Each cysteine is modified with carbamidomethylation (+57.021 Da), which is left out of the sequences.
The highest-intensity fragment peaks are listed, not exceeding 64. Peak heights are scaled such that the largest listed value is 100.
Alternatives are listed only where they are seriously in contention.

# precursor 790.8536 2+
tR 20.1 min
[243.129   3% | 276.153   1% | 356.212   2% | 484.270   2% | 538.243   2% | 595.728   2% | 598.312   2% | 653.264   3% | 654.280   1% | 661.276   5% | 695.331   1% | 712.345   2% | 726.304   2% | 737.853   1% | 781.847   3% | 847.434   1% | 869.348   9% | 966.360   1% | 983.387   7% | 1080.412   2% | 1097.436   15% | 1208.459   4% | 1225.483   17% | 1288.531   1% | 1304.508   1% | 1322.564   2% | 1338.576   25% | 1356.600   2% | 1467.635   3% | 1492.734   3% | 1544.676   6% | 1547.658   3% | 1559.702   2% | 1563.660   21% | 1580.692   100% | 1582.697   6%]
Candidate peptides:
  LEIQNNSEDDFEK: 99%
Chemical formula: C66H101N17O28
Explained intensity: 80%
Bond coverage: 9 of 12
Protein's organism: Periconia digitata
Precursor neutral mass: 1579.693 Da
Residues whose order the peaks leave open: S7-E8, D10-F11, E12-K13
Peaks accounted for: 276.153 = y2 | 538.243 = y4 | 653.264 = y5 | 869.348 = y7 | 983.387 = y8 | 1097.436 = y9 | 1225.483 = y10 | 1338.576 = y11 | 1467.635 = y12 | 243.129 = b2 | 356.212 = b3 | 484.270 = b4 | 598.312 = b5 | 712.345 = b6 | 966.360 = y8-NH3 | 1080.412 = y9-NH3 | 1208.459 = y10-NH3 | 661.276 = y11-NH3^2+ | 695.331 = b6-NH3 | 1288.531 = b11-NH3 | 781.847 = precursor-H2O^2+ | 1580.692 = precursor

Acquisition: The sample material stems from Periconia digitata. Recorded for this sample: strain: Y3 (CNCM I-4278); material: mycelium. Peptides were generated by digestion with trypsin. Acquisition was done on timsTOF Pro.